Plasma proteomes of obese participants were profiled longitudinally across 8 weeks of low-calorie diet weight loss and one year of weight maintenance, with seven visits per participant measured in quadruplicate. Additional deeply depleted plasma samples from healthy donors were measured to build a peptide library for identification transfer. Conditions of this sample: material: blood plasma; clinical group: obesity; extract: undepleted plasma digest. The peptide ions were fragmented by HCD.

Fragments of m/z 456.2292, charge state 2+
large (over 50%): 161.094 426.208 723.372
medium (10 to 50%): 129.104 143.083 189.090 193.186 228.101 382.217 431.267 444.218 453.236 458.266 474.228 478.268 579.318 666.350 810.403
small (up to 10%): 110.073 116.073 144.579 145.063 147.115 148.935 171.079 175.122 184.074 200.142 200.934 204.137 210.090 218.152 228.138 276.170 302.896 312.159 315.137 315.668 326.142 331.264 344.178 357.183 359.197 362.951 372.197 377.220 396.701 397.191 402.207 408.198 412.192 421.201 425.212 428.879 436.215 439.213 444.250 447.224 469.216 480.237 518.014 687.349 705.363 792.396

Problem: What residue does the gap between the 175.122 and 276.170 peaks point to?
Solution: The gap comes to 101.048. The residue that fits is threonine (T), residue mass 101.048.

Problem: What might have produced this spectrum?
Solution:
1) TSGSTTTTR [high]

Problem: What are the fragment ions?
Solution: int SG 145.063; a2 161.094; b2-H2O 171.079; y1 175.122; b2 189.090; b3-H2O 228.101; y2 276.170; b4-H2O 315.137; y3 377.220; y8-H2O 2+ 396.701; y8-NH3 2+ 397.191; precursor-H2O 2+ 447.224; y4 478.268; y5 579.318; y6 666.350; y7-H2O 705.363; y7 723.372; y8-H2O 792.396; y8 810.403